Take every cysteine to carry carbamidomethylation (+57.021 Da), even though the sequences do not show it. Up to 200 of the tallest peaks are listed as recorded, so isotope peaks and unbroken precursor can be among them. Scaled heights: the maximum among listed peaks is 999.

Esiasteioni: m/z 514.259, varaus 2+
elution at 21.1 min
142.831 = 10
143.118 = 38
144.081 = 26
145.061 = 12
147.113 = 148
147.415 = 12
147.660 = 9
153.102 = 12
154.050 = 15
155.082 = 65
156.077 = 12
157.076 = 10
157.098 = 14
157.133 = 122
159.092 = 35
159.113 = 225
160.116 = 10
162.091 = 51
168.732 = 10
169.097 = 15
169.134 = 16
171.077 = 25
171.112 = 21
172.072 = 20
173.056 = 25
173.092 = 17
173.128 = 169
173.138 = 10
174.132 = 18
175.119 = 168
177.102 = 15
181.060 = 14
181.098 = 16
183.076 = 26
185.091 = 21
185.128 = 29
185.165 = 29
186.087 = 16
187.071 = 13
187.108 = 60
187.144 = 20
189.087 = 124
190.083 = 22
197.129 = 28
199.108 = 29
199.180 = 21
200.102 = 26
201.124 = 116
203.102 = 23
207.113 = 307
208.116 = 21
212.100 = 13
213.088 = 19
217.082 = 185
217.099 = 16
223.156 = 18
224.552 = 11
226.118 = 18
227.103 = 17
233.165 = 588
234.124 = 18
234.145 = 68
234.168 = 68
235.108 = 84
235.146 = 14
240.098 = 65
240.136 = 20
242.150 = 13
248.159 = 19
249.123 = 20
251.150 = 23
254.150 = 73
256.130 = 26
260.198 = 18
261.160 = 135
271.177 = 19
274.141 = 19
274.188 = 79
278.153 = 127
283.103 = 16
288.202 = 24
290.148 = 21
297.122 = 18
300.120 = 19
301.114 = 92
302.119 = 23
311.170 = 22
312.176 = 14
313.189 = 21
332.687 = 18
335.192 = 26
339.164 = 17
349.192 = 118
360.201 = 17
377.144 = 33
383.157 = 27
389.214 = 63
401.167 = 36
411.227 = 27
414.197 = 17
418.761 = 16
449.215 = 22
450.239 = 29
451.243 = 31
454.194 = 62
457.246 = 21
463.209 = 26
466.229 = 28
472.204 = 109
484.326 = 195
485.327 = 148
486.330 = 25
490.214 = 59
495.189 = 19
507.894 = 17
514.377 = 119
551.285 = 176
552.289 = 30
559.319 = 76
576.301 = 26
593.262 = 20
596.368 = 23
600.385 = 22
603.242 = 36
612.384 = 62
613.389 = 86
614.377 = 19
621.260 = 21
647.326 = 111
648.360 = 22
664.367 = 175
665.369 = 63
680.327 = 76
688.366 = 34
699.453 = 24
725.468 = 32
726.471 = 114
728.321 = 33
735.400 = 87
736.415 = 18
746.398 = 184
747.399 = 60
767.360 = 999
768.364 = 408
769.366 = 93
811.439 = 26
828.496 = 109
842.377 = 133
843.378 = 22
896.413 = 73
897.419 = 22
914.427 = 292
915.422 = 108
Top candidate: LFSETTAMK (99%)
Formula: C45H74N10O15S
Protein match: Tumor necrosis factor alpha-induced protein 3 (TNFAIP3, P21580)
Location: 469-477
Organism: Homo sapiens
Labelled peaks: [(147.113, "y1"), (233.165, "a2"), (234.168, "a2 isotope"), (256.130, "internal TTA-H2O"), (261.160, "b2"), (274.141, "internal TTA"), (278.153, "y2"), (349.192, "y3"), (450.239, "y4"), (551.285, "y5"), (552.289, "y5 isotope"), (680.327, "y6"), (767.360, "y7"), (768.364, "y7 isotope"), (769.366, "y7 2nd isotope"), (896.413, "y8-H2O"), (897.419, "y8-H2O isotope"), (914.427, "y8")]

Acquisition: This sample is of Homo sapiens origin. The sample: strain: HEK293T; material: virus-like particles; genotype: GAG-A20 (TNFAIP3) bait; treatment: TNF stimulation. MS2 fragmentation method: HCD.